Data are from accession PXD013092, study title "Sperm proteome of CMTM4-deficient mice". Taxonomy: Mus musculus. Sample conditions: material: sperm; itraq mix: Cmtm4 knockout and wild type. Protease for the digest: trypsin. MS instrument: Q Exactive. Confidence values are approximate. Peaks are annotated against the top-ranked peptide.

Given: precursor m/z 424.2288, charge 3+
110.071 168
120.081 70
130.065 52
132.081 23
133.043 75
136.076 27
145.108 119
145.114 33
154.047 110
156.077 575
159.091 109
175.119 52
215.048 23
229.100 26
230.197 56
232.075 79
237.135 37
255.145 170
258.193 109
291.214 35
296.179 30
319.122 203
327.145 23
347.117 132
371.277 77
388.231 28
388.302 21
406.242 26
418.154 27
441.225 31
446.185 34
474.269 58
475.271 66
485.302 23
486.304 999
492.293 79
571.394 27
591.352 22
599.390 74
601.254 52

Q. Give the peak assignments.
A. 110.071 imm(H) | 133.043 imm(C(cam)) | 145.108 intact tag | 156.077 y1 | 159.091 imm(W) | 230.197 a1 | 232.075 internal AC[Carbamidomethyl] | 237.135 y2-H2O | 255.145 y2 | 258.193 b1 | 319.122 internal C[Carbamidomethyl]W-CO | 347.117 internal C[Carbamidomethyl]W | 371.277 b2 | 418.154 internal AC[Carbamidomethyl]W | 441.225 y3 | 446.185 internal C[Carbamidomethyl]WV | 486.304 b3 | 571.394 a4 | 599.390 b4 | 601.254 y4

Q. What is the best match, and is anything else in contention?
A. [iTRAQ4plex]-ILDIAC[Carbamidomethyl]WVH
Chance of being right: 99%

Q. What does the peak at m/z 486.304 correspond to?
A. m/z: 486.304 | Ion: b3 | Description: the first 3 residues (ILD), charge 1+

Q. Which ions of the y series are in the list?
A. y1, y2, y3 and y4.